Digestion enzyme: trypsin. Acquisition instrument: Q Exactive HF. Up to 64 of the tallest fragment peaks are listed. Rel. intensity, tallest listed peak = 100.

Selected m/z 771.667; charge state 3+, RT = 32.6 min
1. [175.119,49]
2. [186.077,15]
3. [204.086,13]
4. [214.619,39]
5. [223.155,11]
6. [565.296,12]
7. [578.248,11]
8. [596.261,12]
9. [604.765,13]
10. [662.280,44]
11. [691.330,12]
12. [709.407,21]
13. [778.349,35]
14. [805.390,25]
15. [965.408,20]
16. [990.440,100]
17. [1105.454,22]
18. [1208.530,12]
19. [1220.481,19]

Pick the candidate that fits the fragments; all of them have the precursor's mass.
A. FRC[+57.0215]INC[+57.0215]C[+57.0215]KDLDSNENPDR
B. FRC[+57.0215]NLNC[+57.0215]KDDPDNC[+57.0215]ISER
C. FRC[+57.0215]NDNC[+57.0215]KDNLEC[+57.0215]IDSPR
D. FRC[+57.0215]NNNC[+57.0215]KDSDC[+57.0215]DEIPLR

FRC[+57.0215]NLNC[+57.0215]KDDPDNC[+57.0215]ISER (B). b and y ions matched: 2 for A, 11 for B, 2 for C and 2 for D.

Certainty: 0.99
Fragment assignments: y8 (990.440); y1 (175.119); b10++ (662.280); y6 (778.349); y9 (1105.454); b7 (965.408); y10 (1220.481); b9++ (604.765); b9 (1208.530); b9-NH3++ (596.261); b5 (691.330); b4 (578.248)